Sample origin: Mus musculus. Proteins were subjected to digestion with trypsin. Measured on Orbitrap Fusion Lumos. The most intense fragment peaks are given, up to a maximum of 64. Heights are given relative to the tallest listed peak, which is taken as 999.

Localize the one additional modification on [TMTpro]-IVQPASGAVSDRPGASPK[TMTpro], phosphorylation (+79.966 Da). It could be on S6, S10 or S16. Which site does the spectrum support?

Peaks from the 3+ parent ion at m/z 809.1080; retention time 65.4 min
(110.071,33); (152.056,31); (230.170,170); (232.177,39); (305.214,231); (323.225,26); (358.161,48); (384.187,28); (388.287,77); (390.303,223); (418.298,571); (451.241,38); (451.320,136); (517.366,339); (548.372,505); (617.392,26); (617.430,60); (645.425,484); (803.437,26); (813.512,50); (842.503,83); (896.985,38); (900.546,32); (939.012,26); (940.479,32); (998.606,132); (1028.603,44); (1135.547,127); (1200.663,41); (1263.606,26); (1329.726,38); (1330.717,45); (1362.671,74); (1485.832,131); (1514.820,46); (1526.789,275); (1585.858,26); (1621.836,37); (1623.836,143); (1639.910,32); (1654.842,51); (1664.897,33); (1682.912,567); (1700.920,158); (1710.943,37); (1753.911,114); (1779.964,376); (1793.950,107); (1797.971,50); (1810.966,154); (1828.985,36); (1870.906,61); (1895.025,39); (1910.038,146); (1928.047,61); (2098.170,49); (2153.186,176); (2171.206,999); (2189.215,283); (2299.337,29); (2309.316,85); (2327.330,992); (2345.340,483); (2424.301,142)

Looking at b11 at 1329.726, b12 at 1485.832 and b15 at 1710.943, the match is with S16, not with S10. b8 at 1028.603, b11 at 1329.726 and b12 at 1485.832: consistent with S16, not with S6. The answer is S16, corresponding to [TMTpro]-IVQPASGAVSDRPGAS[Phospho]PK[TMTpro].

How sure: confident, 99%
Assignments:
451.320 y1
548.372 y2
940.479 y6
418.298 b1
517.366 b2
645.425 b3
813.512 b5
900.546 b6
1028.603 b8
1329.726 b11
1485.832 b12
1639.910 b14
1710.943 b15
617.392 y3-H3PO4
842.503 y6-H3PO4
998.606 y7-H3PO4
1200.663 y9-H3PO4
1514.820 y13-H3PO4
1585.858 y14-H3PO4
1682.912 y15-H3PO4
1810.966 y16-H3PO4
1910.038 y17-H3PO4
1779.964 b16-H3PO4
939.012 b17-H3PO4(2+)
390.303 a1
617.430 a3
803.437 precursor-NH3(3+)
384.187 internal QPAS
305.214 whole tag